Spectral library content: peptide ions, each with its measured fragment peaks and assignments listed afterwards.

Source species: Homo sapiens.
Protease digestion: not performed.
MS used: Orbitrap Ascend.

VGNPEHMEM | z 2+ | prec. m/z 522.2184
110.0715 Th / 33 <immonium H>
120.0808 Th / 41
129.1024 Th / 54 <a2>
135.0356 Th / 17
136.0758 Th / 24
143.1180 Th / 41
145.0975 Th / 25
147.1128 Th / 20
149.0450 Th / 51
150.0587 Th / 29 <y1>
157.0973 Th / 29 <b2>
184.0735 Th / 27
187.1442 Th / 25
209.1400 Th / 29
224.0638 Th / 18
237.1363 Th / 17
242.1508 Th / 34
261.0901 Th / 17 <y2-H2O>
268.1657 Th / 46
271.1414 Th / 26 <b3>
281.0518 Th / 64
283.0476 Th / 88
299.0626 Th / 32
302.0622 Th / 26
312.6260 Th / 18
381.1565 Th / 18
416.0374 Th / 34
416.2988 Th / 25
418.0354 Th / 71
428.7363 Th / 22
445.1195 Th / 27
462.1883 Th / 22
490.8161 Th / 28
547.2013 Th / 47 <y4>
563.0950 Th / 132
567.0904 Th / 111
599.1153 Th / 42
601.1128 Th / 46
618.3616 Th / 67
624.2471 Th / 29
629.4097 Th / 125
668.3384 Th / 19
678.3386 Th / 21
687.0295 Th / 24
688.3229 Th / 19
716.3201 Th / 210
729.3934 Th / 33
740.4449 Th / 51
757.4677 Th / 135
773.2968 Th / 193 <y6>
795.3070 Th / 26
808.4040 Th / 21
815.4075 Th / 42
857.4531 Th / 25
870.5544 Th / 269
887.3421 Th / 31 <y7>
894.3757 Th / 29 <b8>
912.4476 Th / 92
944.3574 Th / 163 <y8>
955.3268 Th / 44
971.6019 Th / 77
998.5367 Th / 44
1024.6240 Th / 64
1042.6398 Th / 999
Certainty: 99%

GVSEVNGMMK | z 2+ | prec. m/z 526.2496
120.0810 Th / 44
129.1023 Th / 421 <a2>
129.1081 Th / 22
131.0818 Th / 24
135.0355 Th / 28
147.1130 Th / 46 <y1>
157.0975 Th / 51 <b2>
159.1130 Th / 176 <int VS-CO>
166.0536 Th / 27
166.0868 Th / 38
171.0768 Th / 26
173.1288 Th / 64
184.0735 Th / 89
187.1081 Th / 48 <int VS>
189.0873 Th / 72 <int SE-CO>
201.1239 Th / 19
203.1217 Th / 59
212.1039 Th / 23
217.0821 Th / 79 <int SE>
226.1188 Th / 27 <b3-H2O>
244.1300 Th / 39 <b3>
259.1646 Th / 31
273.1277 Th / 30
278.1539 Th / 29 <y2>
318.1494 Th / 35
355.1631 Th / 22 <b4-H2O>
385.1872 Th / 41
421.2621 Th / 22
425.2819 Th / 20
430.1940 Th / 23 <int SEVN>
439.1986 Th / 29 <y8-H2O^2+>
448.2032 Th / 22 <y8^2+>
461.2927 Th / 21
466.2163 Th / 60 <y4>
496.8246 Th / 31
505.3367 Th / 63
516.7482 Th / 28
517.8348 Th / 75
580.2575 Th / 172 <y5>
633.3580 Th / 135
634.3610 Th / 202
635.2991 Th / 33
679.3276 Th / 377 <y6>
682.3359 Th / 20
732.4255 Th / 52
733.4316 Th / 95
750.3710 Th / 27
783.8768 Th / 22
790.3520 Th / 29
808.3666 Th / 146 <y7>
821.4089 Th / 34
841.5158 Th / 76
851.4011 Th / 25
863.4688 Th / 31
864.4681 Th / 185
877.3917 Th / 31 <y8-H2O>
885.4730 Th / 44
893.4471 Th / 26
895.4028 Th / 999 <y8>
895.5166 Th / 44
919.4958 Th / 25
938.5744 Th / 103
1033.4817 Th / 109
1051.6990 Th / 868
Certainty: 99%

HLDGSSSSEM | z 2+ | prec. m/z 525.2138
110.0717 Th / 26 <immonium H>
116.0707 Th / 25
129.1023 Th / 65
130.0500 Th / 23
133.0320 Th / 64
136.0757 Th / 27
143.0817 Th / 47
150.0586 Th / 108 <y1>
159.1130 Th / 52
161.0926 Th / 52
167.0817 Th / 25
171.0767 Th / 183
173.1288 Th / 40
181.0976 Th / 33
189.0872 Th / 50
199.0716 Th / 51
209.0922 Th / 27
213.0876 Th / 26
217.0825 Th / 42
223.1552 Th / 26 <a2>
227.1023 Th / 25
233.1289 Th / 26
251.1506 Th / 34 <b2>
261.0909 Th / 75 <y2-H2O>
290.1304 Th / 23 <b6-H2O^2+>
300.1191 Th / 105
315.1656 Th / 33
318.6715 Th / 90
367.1980 Th / 640
368.1560 Th / 56
376.2197 Th / 49
425.7267 Th / 46
431.7684 Th / 27
432.6782 Th / 36
445.2534 Th / 32
467.1921 Th / 30
492.2198 Th / 37 <b5-H2O>
493.2643 Th / 27
493.7852 Th / 67
507.7549 Th / 27
510.2323 Th / 31 <b5>
539.2836 Th / 42
579.2535 Th / 24 <b6-H2O>
635.3997 Th / 42
636.3372 Th / 325
666.2850 Th / 59 <b7-H2O>
684.2950 Th / 92 <b7>
715.3811 Th / 32
733.3889 Th / 999
735.3051 Th / 50
753.3198 Th / 171 <b8-H2O>
771.3288 Th / 73 <b8>
786.4479 Th / 30
818.4255 Th / 52
844.4182 Th / 66
850.4473 Th / 62
862.4326 Th / 138
862.5208 Th / 33
882.3600 Th / 135 <b9-H2O>
900.3696 Th / 248 <b9>
902.5229 Th / 23
917.4941 Th / 87
931.4331 Th / 101
1048.6195 Th / 232
Certainty: 99%

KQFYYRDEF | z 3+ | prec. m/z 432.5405
110.0714 Th / 140
119.0491 Th / 50
120.0808 Th / 891 <b2-H2O^2+>
129.1023 Th / 175
133.0862 Th / 184
136.0757 Th / 421 <immonium Y>
159.1128 Th / 115
166.0864 Th / 265 <y1>
177.1121 Th / 46
199.1809 Th / 73
208.9536 Th / 92
210.9501 Th / 130
217.0827 Th / 60
239.1502 Th / 54 <b2-H2O>
240.1345 Th / 88 <b2-NH3>
253.1772 Th / 173
254.1612 Th / 47
297.2046 Th / 55
320.9191 Th / 56
340.1895 Th / 53
344.0158 Th / 272
345.6795 Th / 49
349.8561 Th / 50
361.0258 Th / 57
369.1882 Th / 410
382.8777 Th / 104
383.2119 Th / 195
390.2257 Th / 58
398.7355 Th / 69
404.2303 Th / 87 <b3>
415.0388 Th / 135
415.2543 Th / 232
458.3109 Th / 50
462.7577 Th / 233
463.2580 Th / 693
506.7625 Th / 62
507.2624 Th / 91
525.2991 Th / 50
552.2708 Th / 47
553.2908 Th / 172
556.7996 Th / 62
565.7694 Th / 77 <b8^2+>
566.2607 Th / 77 <y4>
567.2943 Th / 68 <b4>
605.3779 Th / 135
618.3273 Th / 101
637.3673 Th / 56
654.9243 Th / 44
685.0259 Th / 132
711.3109 Th / 70 <y5-H2O>
723.0464 Th / 127
729.3193 Th / 188 <y5>
777.4361 Th / 193
846.3799 Th / 74
865.2848 Th / 194
874.3765 Th / 131 <y6-H2O>
908.5009 Th / 80
926.5096 Th / 697
974.4432 Th / 78
984.5266 Th / 65
1002.4334 Th / 60
1137.5844 Th / 119
1293.6809 Th / 804
1294.6840 Th / 999
Certainty: 99%